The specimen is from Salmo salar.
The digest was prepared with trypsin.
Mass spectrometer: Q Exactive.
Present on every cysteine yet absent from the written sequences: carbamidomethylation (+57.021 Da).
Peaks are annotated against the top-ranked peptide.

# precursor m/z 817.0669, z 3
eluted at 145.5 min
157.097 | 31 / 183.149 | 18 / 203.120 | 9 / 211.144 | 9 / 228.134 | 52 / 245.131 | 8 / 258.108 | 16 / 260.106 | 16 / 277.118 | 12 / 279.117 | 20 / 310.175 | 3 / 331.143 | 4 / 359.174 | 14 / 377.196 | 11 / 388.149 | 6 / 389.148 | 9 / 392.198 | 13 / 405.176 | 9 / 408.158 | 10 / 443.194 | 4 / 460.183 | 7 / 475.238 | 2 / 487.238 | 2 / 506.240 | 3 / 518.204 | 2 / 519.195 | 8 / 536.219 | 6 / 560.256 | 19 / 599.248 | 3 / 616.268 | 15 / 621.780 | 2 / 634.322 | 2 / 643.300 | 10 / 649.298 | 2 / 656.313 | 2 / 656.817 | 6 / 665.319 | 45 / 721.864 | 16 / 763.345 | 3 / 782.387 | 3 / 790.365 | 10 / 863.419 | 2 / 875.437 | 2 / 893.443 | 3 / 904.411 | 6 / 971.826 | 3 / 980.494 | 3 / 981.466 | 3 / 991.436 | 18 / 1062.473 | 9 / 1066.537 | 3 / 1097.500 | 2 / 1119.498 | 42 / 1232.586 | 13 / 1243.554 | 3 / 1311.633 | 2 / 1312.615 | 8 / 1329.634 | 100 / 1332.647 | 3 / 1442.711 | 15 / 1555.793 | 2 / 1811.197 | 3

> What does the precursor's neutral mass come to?
Evaluating 3 × (m/z − 1.00728) gives 2448.179 Da.

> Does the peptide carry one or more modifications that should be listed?
Yes, namely carbamylation on the N-terminus.

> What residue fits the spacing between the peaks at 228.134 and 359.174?
The interval measures 131.040 and matches methionine (M), residue mass 131.040.

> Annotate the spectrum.
mz,ion
1329.634,y(12)
228.134,b(2)
665.319,y(12)(2+)
1119.498,y(10)
157.097,b(1)
279.117,internal FM
560.256,y(10)(2+)
991.436,y(8)
183.149,internal LP-CO
721.864,y(13)(2+)
260.106,internal MQ
258.108,internal QE
1442.711,y(13)
616.268,b(5)
359.174,b(3)
1232.586,y(11)
392.198,internal FMI
277.118,internal EF
377.196,y(3)
790.365,y(6)
643.300,y(5)
408.158,internal EFM
389.148,internal MQE
405.176,internal QEF
211.144,internal LP
1062.473,y(9)
245.131,internal MI
1312.615,y(12)-NH3
460.183,internal AMQE
536.219,internal MQEF
656.817,y(12)-NH3(2+)
904.411,y(7)
331.143,internal AMQ
763.345,b(6)
506.240,y(4)
599.248,b(5)-NH3
1311.633,y(12)-H2O
656.313,y(12)-H2O(2+)
1555.793,y(14)
487.238,b(4)

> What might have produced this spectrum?
* (carb)-LAMQEFMILPIGASNFHEAMR (confidence 90%)